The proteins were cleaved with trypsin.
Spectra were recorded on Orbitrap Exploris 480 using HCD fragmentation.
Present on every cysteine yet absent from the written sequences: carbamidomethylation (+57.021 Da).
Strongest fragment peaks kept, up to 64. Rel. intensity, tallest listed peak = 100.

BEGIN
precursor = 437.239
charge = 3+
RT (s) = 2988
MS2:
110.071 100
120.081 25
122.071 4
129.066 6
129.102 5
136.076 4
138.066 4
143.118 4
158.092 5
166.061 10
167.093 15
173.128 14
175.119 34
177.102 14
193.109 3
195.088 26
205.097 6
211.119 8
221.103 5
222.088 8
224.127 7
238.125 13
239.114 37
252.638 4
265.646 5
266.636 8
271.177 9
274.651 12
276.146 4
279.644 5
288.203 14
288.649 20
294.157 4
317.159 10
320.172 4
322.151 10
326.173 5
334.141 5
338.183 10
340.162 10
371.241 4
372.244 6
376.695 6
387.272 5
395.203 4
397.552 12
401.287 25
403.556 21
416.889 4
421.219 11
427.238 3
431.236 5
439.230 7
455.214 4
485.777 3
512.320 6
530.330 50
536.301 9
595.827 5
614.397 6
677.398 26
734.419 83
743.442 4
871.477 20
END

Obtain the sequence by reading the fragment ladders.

The 3+ precursor ion, m/z 437.239, has neutral mass 1308.695 Da.

y ions, from the C-terminus, starting at water plus a proton (19.018):
y1 175.119: +156.101 = R
y2 288.203: +113.084 = L/I
y3 401.287: +113.084 = L/I
y4 530.330: +129.043 = E
y5 677.398: +147.068 = F
y6 734.419: +57.021 = G
y7 871.477: +137.058 = H
Step from the final y ion to the whole peptide (MH+): 438.23 = a gap (residues unknown)

The b series is read from the N-terminus and starts from a proton (1.007):
b2 239.114: +238.107 = possibly H + T (order not shown)
b3 340.162: +101.048 = T
b4 439.230: +99.068 = V

Sequence with mass gaps: <238.107>TVHGFELLR. L = Leu or Ile.

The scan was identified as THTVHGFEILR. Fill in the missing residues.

238.107 Da is TH, whose residues add up to 238.107.
Peptide mass: 1308.694 Da (calculated).

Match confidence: 0.99
Annotation: immonium H (110.071); immonium F (120.081); y1-17 (158.092); int. HG-28 (167.093); y1 (175.119); int. GF-28 (177.102); int. HG (195.088); int. GF (205.097); a2 (211.119); b2-18 (221.103); b2 (239.114); y2-17 (271.177); b5-18^2 (279.644); y2 (288.203); b5^2 (288.649); int. VHG (294.157); b6^2 (317.159); int. HTV-18 (320.172); b3-18 (322.151); int. GFE (334.141); int. HTV (338.183); b3 (340.162); int. TVHG (395.203); y3 (401.287); y10^3 (403.556); b4-18 (421.219); y7-18^2 (427.238); precursor-18^3 (431.236); b4 (439.230); b8^2 (455.214); y8^2 (485.777); y4-18 (512.320); y4 (530.330); y9^2 (536.301); y10-18^2 (595.827); y5 (677.398); y6 (734.419); y7 (871.477)